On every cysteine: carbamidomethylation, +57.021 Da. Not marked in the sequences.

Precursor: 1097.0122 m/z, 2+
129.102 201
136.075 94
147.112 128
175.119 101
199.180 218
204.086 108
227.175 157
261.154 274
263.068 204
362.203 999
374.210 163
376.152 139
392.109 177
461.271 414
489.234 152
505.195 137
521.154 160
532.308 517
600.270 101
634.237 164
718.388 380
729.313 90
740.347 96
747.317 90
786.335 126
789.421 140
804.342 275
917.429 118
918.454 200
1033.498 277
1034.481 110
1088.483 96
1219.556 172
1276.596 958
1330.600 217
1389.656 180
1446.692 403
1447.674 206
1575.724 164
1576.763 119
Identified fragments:
147.11	y(1)
261.15	y(2)
362.20	y(3)
461.27	y(4)
532.31	y(5)
718.39	y(6)
789.42	y(7)
918.45	y(8)
1033.50	y(9)
1219.56	y(10)
1276.60	y(11)
1389.66	y(12)
1446.69	y(13)
1575.72	y(14)
227.18	b(2)
374.21	b(3)
489.23	b(4)
747.32	b(6)
804.34	b(7)
917.43	b(8)
129.10	y(1)-H2O
600.27	b(5)-H2O
729.31	b(6)-H2O
740.35	b(7)-CH4SO
786.34	b(7)-H2O
199.18	a(2)
1088.48	parent-NH3²⁺
263.07	internal-M(ox)D
376.15	internal-LM(ox)D
392.11	internal-M(ox)DE
505.20	internal-LM(ox)DE
521.15	internal-M(ox)DEE
Candidate peptides: {"ILM(ox)DEEGLGWDEAWAVTNK": 0.99}
Mass error: +0.1 ppm; Backbone bonds with an ion: 17 of 18; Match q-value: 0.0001; Protein's organism: Marchantia polymorpha; Order taken from the database: none

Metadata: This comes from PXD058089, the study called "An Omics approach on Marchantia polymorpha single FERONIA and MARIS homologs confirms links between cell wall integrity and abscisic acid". The specimen is from Marchantia polymorpha. Sample details: run type: fraction series; material: thallus with rhizoids; pooled conditions: Tak-1, Tak-2, Mpfer-1, Mpmri-1; extract: strong cation exchange fractionation; fraction: SCX fraction 6. Proteolysis: trypsin. MS/MS on Q Exactive Plus, fragmentation by HCD.